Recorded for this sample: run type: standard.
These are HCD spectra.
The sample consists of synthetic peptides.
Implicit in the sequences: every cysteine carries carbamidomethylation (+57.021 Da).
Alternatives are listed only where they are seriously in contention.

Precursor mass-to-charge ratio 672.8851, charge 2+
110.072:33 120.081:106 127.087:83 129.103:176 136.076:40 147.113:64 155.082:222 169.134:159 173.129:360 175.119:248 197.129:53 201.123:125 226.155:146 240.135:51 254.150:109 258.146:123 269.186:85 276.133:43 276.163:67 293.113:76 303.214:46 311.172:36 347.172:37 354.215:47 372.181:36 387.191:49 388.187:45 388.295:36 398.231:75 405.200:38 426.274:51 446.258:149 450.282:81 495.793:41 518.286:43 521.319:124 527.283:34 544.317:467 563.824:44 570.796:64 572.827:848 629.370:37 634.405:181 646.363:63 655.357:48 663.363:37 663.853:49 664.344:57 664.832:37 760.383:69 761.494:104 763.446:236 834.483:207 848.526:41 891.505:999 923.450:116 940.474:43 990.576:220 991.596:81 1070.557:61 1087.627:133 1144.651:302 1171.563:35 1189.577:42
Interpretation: SLGPVGAELAFKR 0.99
Modified residues: none | Molecular formula: C61H101N17O17 | Theoretical neutral mass: 1343.7561 Da | Error: -0.4 ppm | Cleavages seen: 12 of 12 | Measured neutral mass: 1343.756 Da
Peak annotations:
y1: 175.119
y2: 303.214
y3: 450.282
y4: 521.319
y5: 634.405
y6: 763.446
y7: 834.483
y8: 891.505
y8²⁺: 446.258
y9: 990.576
y9²⁺: 495.793
y10: 1087.627
y10²⁺: 544.317
y11: 1144.651
y11²⁺: 572.827
y12²⁺: 629.370
b2: 201.123
b3: 258.146
y11-H2O²⁺: 563.824
b3-H2O: 240.135
a2: 173.129
int(GP-CO): 127.087
int(GP): 155.082
int(PV-CO): 169.134
int(PV): 197.129
int(GPV): 254.150
int(GPVG): 311.172
Imm-F: 120.081